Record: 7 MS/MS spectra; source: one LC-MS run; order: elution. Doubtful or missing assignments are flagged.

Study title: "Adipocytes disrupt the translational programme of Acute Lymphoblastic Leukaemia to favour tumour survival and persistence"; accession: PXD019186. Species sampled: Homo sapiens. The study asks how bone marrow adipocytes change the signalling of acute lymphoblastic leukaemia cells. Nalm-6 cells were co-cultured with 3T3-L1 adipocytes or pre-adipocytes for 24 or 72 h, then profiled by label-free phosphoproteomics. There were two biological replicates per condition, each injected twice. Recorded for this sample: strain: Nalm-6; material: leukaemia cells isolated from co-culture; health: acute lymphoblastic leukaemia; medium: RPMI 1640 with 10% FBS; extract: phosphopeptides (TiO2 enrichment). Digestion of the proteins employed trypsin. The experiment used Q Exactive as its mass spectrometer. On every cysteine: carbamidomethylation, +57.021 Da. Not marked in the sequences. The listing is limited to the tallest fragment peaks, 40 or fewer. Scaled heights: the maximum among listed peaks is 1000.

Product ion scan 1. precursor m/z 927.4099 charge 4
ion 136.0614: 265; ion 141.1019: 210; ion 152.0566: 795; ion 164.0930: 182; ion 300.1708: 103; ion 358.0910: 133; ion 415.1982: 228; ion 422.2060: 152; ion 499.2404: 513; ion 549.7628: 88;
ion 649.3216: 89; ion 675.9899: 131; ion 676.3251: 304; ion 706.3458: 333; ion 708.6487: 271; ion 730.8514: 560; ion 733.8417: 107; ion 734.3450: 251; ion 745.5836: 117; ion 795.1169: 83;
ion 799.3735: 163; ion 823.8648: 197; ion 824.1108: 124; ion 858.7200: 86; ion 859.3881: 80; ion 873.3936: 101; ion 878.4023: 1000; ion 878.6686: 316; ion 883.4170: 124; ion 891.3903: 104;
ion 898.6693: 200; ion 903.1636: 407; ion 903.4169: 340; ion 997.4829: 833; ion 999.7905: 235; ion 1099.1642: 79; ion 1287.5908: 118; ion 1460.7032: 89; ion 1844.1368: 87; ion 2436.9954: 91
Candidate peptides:
1) IWDPTPSHTPAGAAT[Phospho]PGRGDT[Phospho]PGHATPGHGGATSSAR (0.15)
2) IWDPTPSHT[Phospho]PAGAATPGRGDT[Phospho]PGHATPGHGGATSSAR (0.15)
3) IWDPTPSHT[Phospho]PAGAAT[Phospho]PGRGDTPGHATPGHGGATSSAR (0.10)
4) IWDPT[Phospho]PSHT[Phospho]PAGAATPGRGDTPGHATPGHGGATSSAR (0.10)
Ions assigned for the leading candidate: 300.1708 = b2, 415.1982 = b3, 422.2060 = y9^2+, 499.2404 = y11^2+, 549.7628 = y12^2+, 649.3216 = y7, 706.3458 = y8, 708.6487 = y22^3+, 730.8514 = y16^2+, 823.8648 = y34^4+, 824.1108 = y34^4+ M+1, 883.4170 = y10-17, 891.3903 = y28^3+, 997.4829 = y11, 1287.5908 = y28-98^2+, 1460.7032 = y16

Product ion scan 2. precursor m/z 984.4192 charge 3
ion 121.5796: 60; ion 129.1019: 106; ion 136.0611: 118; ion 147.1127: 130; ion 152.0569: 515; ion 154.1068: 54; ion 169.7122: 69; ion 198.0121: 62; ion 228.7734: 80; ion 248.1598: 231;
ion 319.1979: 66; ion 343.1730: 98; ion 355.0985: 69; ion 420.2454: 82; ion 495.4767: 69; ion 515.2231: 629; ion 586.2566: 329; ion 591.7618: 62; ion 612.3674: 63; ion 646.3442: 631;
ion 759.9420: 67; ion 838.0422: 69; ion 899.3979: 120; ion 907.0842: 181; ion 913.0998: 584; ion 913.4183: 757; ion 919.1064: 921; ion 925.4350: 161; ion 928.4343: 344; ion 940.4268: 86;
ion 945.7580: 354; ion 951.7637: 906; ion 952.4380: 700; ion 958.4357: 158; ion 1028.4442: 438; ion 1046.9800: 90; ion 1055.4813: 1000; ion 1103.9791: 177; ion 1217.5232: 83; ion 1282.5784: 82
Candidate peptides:
1) RGEGDAPFS[Phospho]EPGTTSTQRPSS[Phospho]PETATK (0.50)
2) RGEGDAPFS[Phospho]EPGTTSTQRPS[Phospho]SPETATK (0.10)
3) RGEGDAPFS[Phospho]EPGTTS[Phospho]TQRPSSPETATK (0.10)
4) RGEGDAPFS[Phospho]EPGTTST[Phospho]QRPSSPETATK (0.05)
Ions assigned for the leading candidate: 129.1019 = y1-18, 147.1127 = y1, 248.1598 = y2, 319.1979 = y3, 343.1730 = b3, 420.2454 = y4, 515.2231 = b5, 586.2566 = b6, 591.7618 = b12-98^2+, 646.3442 = y6, 899.3979 = b9-98, 913.4183 = y17^2+, 951.7637 = parent-98^3+, 1028.4442 = b10-98, 1217.5232 = b23-98^2+

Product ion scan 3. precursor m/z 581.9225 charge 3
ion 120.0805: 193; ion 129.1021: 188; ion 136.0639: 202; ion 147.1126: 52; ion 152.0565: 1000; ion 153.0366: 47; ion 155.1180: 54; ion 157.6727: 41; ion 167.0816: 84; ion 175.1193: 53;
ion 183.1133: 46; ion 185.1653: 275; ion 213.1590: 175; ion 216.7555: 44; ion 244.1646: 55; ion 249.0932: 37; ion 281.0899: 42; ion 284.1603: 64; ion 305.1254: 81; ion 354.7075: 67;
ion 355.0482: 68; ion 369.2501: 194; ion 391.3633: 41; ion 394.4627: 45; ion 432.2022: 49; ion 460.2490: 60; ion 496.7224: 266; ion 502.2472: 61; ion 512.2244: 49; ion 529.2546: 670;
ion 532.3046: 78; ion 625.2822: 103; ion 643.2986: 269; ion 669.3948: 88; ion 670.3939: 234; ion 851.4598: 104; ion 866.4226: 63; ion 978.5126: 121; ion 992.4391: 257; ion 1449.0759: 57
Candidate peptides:
1) S[Phospho]LTLDAAPDHNPPCR (0.98)
Elemental formula: C69H111N22O27PS | Theoretical neutral mass: 1742.7447 Da | Explained intensity: 33% | Bonds covered: 6 of 14 | Protein: Next to BRCA1 gene 1 protein (NBR1, Q14596)
Ions assigned: 175.1193 = y1, 183.1133 = b2-98, 281.0899 = b2, 284.1603 = b3-98, 432.2022 = y3, 496.7224 = y8^2+, 502.2472 = b10-98^2+, 512.2244 = y4-17, 529.2546 = y4, 643.2986 = y5, 866.4226 = b9-98, 992.4391 = y8

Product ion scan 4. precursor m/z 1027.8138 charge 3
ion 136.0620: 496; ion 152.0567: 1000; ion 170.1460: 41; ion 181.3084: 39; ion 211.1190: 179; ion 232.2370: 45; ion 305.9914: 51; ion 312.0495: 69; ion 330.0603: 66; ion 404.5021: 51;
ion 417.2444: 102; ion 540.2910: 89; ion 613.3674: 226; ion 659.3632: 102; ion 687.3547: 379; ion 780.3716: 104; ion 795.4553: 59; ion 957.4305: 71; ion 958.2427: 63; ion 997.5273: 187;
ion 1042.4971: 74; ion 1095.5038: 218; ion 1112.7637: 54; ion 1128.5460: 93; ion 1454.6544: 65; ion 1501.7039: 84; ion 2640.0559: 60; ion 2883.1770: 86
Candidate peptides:
1) ARPSQFPEQSSSAQQNGSVSDIS[Phospho]PVQAAK (0.85)
Elemental formula: C125H202N39O50P | Theoretical neutral mass: 3080.4200 Da | Explained intensity: 42% | Bonds covered: 8 of 28 | Protein: Kinesin-like protein KIF2A (KIF2A, O00139)
Ions assigned: 211.1190 = b2-17, 417.2444 = y4, 540.2910 = b5, 613.3674 = y6, 659.3632 = a6, 687.3547 = b6, 780.3716 = y7, 997.5273 = y10-98, 1095.5038 = y10, 1128.5460 = b10, 1501.7039 = b14

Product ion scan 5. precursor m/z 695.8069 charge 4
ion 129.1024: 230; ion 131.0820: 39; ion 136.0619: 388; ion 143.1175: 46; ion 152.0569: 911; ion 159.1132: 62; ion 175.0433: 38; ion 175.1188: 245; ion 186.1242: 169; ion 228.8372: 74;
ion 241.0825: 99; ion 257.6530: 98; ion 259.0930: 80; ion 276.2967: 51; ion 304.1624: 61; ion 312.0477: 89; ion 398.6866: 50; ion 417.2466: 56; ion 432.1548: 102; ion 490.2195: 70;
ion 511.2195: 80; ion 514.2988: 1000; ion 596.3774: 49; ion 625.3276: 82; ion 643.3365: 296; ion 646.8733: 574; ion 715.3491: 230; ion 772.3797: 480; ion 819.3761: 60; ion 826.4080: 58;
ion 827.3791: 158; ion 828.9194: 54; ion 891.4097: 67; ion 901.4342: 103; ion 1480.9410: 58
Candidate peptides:
1) VSMGKPDPLRDS[Phospho]GTDDQEEEPLER (0.55)
2) VSMGKPDPLRDSGT[Phospho]DDQEEEPLER (0.30)
Protein: Ribonuclease H2 subunit C (RNASEH2C, Q8TDP1)
Ions assigned for the leading candidate: 159.1132 = a2, 175.1188 = y1, 186.1242 = int GK, 241.0825 = int EE-18, 257.6530 = y4^2+, 259.0930 = int EE, 304.1624 = y2, 417.2466 = y3, 514.2988 = y4, 625.3276 = y5-18, 643.3365 = y5, 715.3491 = b7, 772.3797 = y6, 827.3791 = b16-98^2+, 891.4097 = b17-98^2+, 901.4342 = y7

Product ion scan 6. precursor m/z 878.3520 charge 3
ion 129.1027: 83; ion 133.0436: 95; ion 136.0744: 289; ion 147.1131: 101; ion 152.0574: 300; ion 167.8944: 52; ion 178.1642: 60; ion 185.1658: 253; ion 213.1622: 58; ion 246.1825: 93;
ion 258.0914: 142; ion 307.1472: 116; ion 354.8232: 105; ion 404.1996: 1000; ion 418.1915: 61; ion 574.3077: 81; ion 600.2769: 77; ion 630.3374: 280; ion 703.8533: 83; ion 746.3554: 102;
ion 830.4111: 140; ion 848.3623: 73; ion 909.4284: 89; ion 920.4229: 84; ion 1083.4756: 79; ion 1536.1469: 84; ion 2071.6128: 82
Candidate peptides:
1) VLCTRPS[Phospho]GNS[Phospho]AEEYYENVPCK (0.50)
2) VLCTRPSGNS[Phospho]AEEY[Phospho]YENVPCK (0.15)
3) VLCTRPS[Phospho]GNSAEEY[Phospho]YENVPCK (0.10)
Ions assigned for the leading candidate: 129.1027 = y1-18, 133.0436 = immonium C(cam), 136.0744 = immonium Y, 147.1131 = y1, 185.1658 = a2, 213.1622 = b2, 258.0914 = int PC, 307.1472 = y2, 404.1996 = y3, 418.1915 = int CTR, 600.2769 = y5-17, 630.3374 = b5, 746.3554 = y6, 909.4284 = y7

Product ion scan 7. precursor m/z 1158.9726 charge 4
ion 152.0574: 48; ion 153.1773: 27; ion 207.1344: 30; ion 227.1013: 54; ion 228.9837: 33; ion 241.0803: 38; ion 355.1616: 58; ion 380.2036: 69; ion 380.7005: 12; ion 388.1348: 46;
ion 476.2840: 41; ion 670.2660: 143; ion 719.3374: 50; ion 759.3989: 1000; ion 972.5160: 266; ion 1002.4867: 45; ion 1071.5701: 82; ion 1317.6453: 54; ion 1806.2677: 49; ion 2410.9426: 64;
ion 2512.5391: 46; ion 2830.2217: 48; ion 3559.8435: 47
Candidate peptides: none found